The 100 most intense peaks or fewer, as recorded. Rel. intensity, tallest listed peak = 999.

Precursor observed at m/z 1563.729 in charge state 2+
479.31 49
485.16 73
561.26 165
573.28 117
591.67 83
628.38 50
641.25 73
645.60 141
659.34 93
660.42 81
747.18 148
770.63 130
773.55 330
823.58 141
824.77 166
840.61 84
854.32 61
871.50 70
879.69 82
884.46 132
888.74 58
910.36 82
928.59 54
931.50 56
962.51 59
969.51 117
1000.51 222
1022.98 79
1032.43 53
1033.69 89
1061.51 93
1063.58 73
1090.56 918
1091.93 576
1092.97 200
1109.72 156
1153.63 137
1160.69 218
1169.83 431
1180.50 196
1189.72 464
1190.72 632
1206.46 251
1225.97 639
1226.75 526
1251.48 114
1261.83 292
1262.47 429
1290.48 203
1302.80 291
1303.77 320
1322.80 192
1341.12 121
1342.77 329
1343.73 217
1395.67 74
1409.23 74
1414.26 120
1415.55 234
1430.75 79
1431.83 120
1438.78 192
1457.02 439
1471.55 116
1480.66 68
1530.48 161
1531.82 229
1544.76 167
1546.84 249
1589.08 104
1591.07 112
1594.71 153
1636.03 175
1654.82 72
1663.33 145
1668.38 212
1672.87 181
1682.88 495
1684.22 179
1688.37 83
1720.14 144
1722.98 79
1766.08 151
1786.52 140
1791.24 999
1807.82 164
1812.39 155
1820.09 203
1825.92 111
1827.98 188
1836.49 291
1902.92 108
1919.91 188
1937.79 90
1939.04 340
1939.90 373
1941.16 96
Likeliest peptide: TVTFVELPGDEEESYQIVGSAESDAFNGK(+8)
ID confidence: weak
Precursor neutral mass: 3125.443 Da
Peaks accounted for:
- y6-H2O, 641.25
- y6 or b6-H2O, 659.34
- y9-H2O, 928.59
- y10, 1033.69
- y11, 1090.56
- y20 2+, 1091.93
- a11, 1160.69
- y12, 1189.72
- y23 2+, 1225.97
- y24 2+, 1290.48
- y13, 1302.80
- y14, 1430.75
- b17-H2O, 1919.91
- y18, 1939.04
- y18 13C, 1939.90

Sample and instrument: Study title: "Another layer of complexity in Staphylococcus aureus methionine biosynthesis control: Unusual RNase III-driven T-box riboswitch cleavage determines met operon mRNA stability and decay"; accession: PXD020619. Organism: Staphylococcus aureus subsp. aureus str. Newman. Sample conditions: strain: Newman; material: cells; medium: chemically defined medium without methionine; treatment: methionine addition after methionine deprivation; dose: 10 mM methionine. The digesting enzyme was trypsin. Fragment tolerance: 0.5 m/z.